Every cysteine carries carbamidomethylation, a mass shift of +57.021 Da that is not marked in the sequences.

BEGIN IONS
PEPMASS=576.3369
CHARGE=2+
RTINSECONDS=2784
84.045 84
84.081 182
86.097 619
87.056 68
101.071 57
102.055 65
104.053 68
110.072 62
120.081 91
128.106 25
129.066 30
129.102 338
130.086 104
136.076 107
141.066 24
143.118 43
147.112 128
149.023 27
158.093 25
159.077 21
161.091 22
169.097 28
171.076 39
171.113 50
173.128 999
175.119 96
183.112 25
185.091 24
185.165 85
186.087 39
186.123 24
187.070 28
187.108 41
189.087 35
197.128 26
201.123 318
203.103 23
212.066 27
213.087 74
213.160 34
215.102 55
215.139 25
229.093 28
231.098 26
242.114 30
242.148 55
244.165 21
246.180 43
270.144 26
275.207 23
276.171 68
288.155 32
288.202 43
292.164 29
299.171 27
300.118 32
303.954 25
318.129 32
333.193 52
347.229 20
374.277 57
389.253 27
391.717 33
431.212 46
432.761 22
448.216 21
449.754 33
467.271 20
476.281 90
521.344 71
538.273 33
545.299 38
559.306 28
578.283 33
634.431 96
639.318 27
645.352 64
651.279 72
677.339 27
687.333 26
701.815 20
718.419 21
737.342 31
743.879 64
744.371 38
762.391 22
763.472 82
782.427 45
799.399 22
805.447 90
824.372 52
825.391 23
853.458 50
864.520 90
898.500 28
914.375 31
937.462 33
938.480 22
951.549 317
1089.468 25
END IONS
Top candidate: SLSTELFKVK (confident)
Formula: C53H90N12O16; Theoretical neutral mass: 1150.6598 Da; Share of listed intensity explained: 63%; Backbone bonds with an ion: 8 of 9; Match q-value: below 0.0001; Source protein: Myosin-4 (Myh4, Q5SX39); Species: Mus musculus; Precursor neutral mass: 1150.659 Da; Residues the ladder does not order: S1-L2
Fragment ions: 84.05 [immonium E-18]; 84.08 [immonium K-17]; 86.10 [immonium L/I]; 102.06 [immonium E]; 120.08 [immonium F]; 129.10 [y(1)-18]; 130.09 [y(1)-17]; 147.11 [y(1)]; 161.09 [ST-28 internal]; 171.08 [ST-18 internal]; 173.13 [a(2)]; 183.11 [b(2)-18]; 189.09 [ST internal]; 201.12 [b(2)]; 203.10 [TE-28 internal]; 213.09 [TE-18 internal]; 231.10 [TE internal]; 246.18 [y(2)]; 270.14 [b(3)-18]; 276.17 [FK internal]; 288.16 [b(3)]; 300.12 [STE-18 internal]; 318.13 [STE internal]; 374.28 [y(3)]; 389.25 [LFK internal]; 431.21 [LSTE internal]; 432.76 [y(7)^2]; 467.27 [y(8)-18^2]; 476.28 [y(8)^2]; 521.34 [y(4)]; 634.43 [y(5)]; 763.47 [y(6)]; 864.52 [y(7)]; 951.55 [y(8)]
Another precursor seems to contribute: VDLSTSTDWK (2+, m/z 576.28): 215.10 [b(2)]; 333.19 [y(2)]; 448.22 [y(3)]; 737.34 [y(6)]; 824.37 [y(7)]; 937.46 [y(8)]

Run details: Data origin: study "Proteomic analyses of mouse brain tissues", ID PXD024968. Species: Mus musculus. The protease used was trypsin. Which instrument and fragmentation? Q Exactive HF and HCD.